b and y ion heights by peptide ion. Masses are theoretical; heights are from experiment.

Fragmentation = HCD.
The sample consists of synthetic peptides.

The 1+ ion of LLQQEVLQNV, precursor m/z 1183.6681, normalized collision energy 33
118.0863	3	y1
227.1754	29	b2
232.1292	7	y2
355.2340	59	b3
360.1878	10	y3
473.2718	3	y4
483.2926	35	b4
612.3351	100	b5
711.4036	67	b6
824.4876	17	b7

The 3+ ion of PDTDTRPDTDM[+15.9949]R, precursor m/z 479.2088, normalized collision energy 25
175.1190	1	y1
213.0870	28	b2
269.6181	1	y4^2
314.1347	5	b3
322.1544	38	y2
343.6588	4	b6^2
375.6580	2	y6^2
429.1616	35	b4
437.1813	1	y3
449.6987	5	b8^2
453.7085	1	y7^2
500.2225	1	b9^2
504.2324	98	y8^2
530.2093	1	b5
538.2290	5	y4
557.7360	44	b10^2
561.7458	12	y9^2
612.2697	79	y10^2
631.2537	1	b11^2
653.2559	1	y5
669.7831	100	y11^2
686.3104	9	b6
750.3087	3	y6

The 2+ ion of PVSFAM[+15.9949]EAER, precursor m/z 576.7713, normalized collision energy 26
175.1190	4	y1
197.1284	39	b2
284.1605	13	b3
304.1616	1	y2
361.6605	1	y6^2
375.1987	3	y3
431.2289	3	b4
435.1947	2	y7^2
478.7108	4	y8^2
502.2660	2	b5
504.2412	3	y4
528.2449	3	y9^2
649.3014	1	b6
651.2767	8	y5
722.3138	15	y6
778.3440	1	b7
849.3811	1	b8
869.3822	15	y7
956.4142	100	y8
978.4237	1	b9
1055.4827	12	y9

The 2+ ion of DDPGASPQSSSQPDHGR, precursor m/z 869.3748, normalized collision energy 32
232.1404	10	y2
369.1993	46	y3
385.1354	11	b4
456.1725	16	b5
543.2045	14	b6
581.2791	38	y5
598.2762	23	y11^2
677.3107	8	y13^2
754.3478	100	y15^2
796.3696	8	y7
883.4017	18	y8
970.4337	24	y9
1195.5450	69	y11
1282.5770	24	y12

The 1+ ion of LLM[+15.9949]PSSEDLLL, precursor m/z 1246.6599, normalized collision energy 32
227.1754	64	b2
245.1860	5	y2
374.2108	100	b3
645.3276	13	b6
774.3702	12	b7
873.4564	66	y8
889.3972	59	b8
1002.4812	29	b9
1020.4918	4	y9
1115.5653	6	b10

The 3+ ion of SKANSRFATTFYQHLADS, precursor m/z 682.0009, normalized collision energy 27
106.0499	12	y1
216.1343	33	b2
221.0768	16	y2
287.1714	7	b3
322.6774	4	b6^2
405.1980	5	y4
431.7301	7	b8^2
482.2540	17	b9^2
532.7778	10	b10^2
542.2569	17	y5
606.3120	22	b11^2
644.3475	5	b6
687.8437	16	b12^2
751.8730	28	b13^2
820.4024	28	b14^2
833.3788	8	y7
876.9445	14	b15^2
879.4157	26	y15^2
912.4630	18	b16^2
914.9343	100	y16^2
969.9765	11	b17^2
980.4472	8	y8
1081.4949	6	y9

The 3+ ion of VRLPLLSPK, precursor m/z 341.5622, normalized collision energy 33
147.1128	23	y1
185.1341	3	b3^2
233.6604	2	b4^2
244.1656	74	y2
256.1768	49	b2
331.1976	30	y3
369.2609	100	b3
444.2816	10	y4
466.3136	4	b4
557.3657	3	y5
579.3977	20	b5
692.4818	2	b6